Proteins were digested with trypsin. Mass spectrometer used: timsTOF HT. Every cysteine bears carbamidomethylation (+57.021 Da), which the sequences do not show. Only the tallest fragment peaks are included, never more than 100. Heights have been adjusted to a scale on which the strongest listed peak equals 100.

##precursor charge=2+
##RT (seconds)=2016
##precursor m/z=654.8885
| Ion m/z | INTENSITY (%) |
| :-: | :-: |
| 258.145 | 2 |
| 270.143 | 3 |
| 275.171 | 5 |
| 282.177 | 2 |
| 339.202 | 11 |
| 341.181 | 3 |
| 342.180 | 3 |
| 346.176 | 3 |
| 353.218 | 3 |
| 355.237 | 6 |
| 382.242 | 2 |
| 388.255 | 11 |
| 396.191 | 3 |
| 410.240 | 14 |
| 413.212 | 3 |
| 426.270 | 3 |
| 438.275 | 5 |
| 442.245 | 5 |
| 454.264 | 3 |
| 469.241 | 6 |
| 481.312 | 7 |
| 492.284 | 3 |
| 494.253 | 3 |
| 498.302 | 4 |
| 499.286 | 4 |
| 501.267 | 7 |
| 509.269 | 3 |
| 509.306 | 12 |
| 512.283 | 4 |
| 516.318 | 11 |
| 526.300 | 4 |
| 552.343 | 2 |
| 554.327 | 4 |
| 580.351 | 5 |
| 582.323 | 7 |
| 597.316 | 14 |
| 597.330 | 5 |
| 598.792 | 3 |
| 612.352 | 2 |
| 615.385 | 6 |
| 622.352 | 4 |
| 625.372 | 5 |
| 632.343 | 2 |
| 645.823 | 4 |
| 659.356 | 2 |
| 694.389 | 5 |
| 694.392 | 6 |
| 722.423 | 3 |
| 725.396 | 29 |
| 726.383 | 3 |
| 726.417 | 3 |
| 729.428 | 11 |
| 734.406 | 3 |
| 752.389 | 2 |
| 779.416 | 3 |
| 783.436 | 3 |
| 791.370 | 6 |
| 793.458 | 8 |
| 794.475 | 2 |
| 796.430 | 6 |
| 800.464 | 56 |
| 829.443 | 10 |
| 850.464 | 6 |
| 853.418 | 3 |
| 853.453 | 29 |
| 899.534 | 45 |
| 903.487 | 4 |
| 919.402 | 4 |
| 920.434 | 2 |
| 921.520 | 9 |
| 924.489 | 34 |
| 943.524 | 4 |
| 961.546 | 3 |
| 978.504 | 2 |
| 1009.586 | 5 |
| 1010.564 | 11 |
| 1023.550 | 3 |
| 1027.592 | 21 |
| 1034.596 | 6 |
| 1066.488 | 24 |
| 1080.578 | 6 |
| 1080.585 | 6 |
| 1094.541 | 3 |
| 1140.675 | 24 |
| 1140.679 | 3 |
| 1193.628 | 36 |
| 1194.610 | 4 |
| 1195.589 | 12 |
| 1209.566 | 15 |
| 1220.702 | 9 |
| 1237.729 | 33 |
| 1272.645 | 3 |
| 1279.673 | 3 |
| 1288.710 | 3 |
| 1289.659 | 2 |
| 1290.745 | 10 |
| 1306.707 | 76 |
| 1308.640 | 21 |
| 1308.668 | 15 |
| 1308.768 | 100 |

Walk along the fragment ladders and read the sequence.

The uncharged mass of the precursor at m/z 654.8885 (2+) is 1307.762 Da.

y series (read from the C-terminus; start 19.018, water plus a proton):
y2 275.171: +256.153 = possibly K + Q
y3 388.255: +113.084 = L/I
y4 516.318: +128.063 = Q
y5 615.385: +99.067 = V
y6 729.428: +114.043 = N
y7 800.464: +71.036 = A
y8 899.534: +99.070 = V
y9 1027.592: +128.058 = Q
y10 1140.675: +113.083 = L/I
y11 1237.729: +97.054 = P
MH+ minus the last y ion: 71.04 = A

b series, N-terminal residue first, counted from a proton (1.007):
b? 410.240: +409.233 = a gap of unknown composition
b? 509.306: +99.066 = V
b? 580.351: +71.045 = A
b? 694.389: +114.038 = N
b? 793.458: +99.069 = V
b? 921.520: +128.062 = Q
b? 1034.596: +113.076 = L/I
Between the last b ion and the whole peptide (MH+ - H2O): 256.16 = possibly K + Q

Putting the steps together: APLQVANVQL<gap 256.153>. This is not a full sequence. L stands for leucine or isoleucine, which have the same mass.

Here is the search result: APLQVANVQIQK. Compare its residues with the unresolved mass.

256.153 Da is QK, whose residues add up to 256.154.
Peptide mass: 1307.756 Da (calculated).

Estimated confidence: confident, 99%
Assignments: 258.15 [y2-NH3]; 275.17 [y2]; 339.20 [internal PLQ]; 342.18 [internal NVQ]; 388.26 [y3]; 410.24 [b4]; 413.21 [internal QVAN]; 438.28 [internal PLQV]; 481.31 [a5]; 492.28 [b5-NH3]; 498.30 [y4-H2O]; 499.29 [y4-NH3]; 509.31 [b5]; 516.32 [y4]; 580.35 [b6]; 615.39 [y5]; 694.39 [b7]; 729.43 [y6]; 783.44 [y7-NH3]; 793.46 [b8]; 800.46 [y7]; 899.53 [y8]; 921.52 [b9]; 1010.56 [y9-NH3]; 1027.59 [y9]; 1034.60 [b10]; 1140.68 [y10]; 1220.70 [y11-NH3]; 1237.73 [y11]; 1308.77 [prec]